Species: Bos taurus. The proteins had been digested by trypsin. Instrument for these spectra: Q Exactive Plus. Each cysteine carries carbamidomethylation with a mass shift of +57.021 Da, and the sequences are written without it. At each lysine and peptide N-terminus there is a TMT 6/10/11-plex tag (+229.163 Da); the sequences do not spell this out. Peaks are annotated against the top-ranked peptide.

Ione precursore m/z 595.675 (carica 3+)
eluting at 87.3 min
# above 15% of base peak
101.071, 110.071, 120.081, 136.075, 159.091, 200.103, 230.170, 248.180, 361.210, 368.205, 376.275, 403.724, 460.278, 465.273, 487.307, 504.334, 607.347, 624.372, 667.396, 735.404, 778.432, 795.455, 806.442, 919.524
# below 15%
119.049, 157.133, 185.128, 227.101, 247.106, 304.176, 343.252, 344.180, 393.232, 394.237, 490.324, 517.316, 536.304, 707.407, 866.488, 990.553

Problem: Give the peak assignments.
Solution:
- y1, 376.28
- y2, 504.33
- y3, 667.40
- y4, 795.46
- y5, 866.49
- b1, 361.21
- b2, 460.28
- b3, 607.35
- b4, 735.40
- b5, 806.44
- b6, 919.52
- y2-NH3, 487.31
- y4-NH3, 778.43
- a4, 707.41
- AL-CO internal, 157.13
- AL internal, 185.13
- QA internal, 200.10
- imm Q, 101.07
- imm F, 120.08
- imm Y, 136.08
- whole tag, 230.17

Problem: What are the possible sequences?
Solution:
1) MVFQALAQYQK - high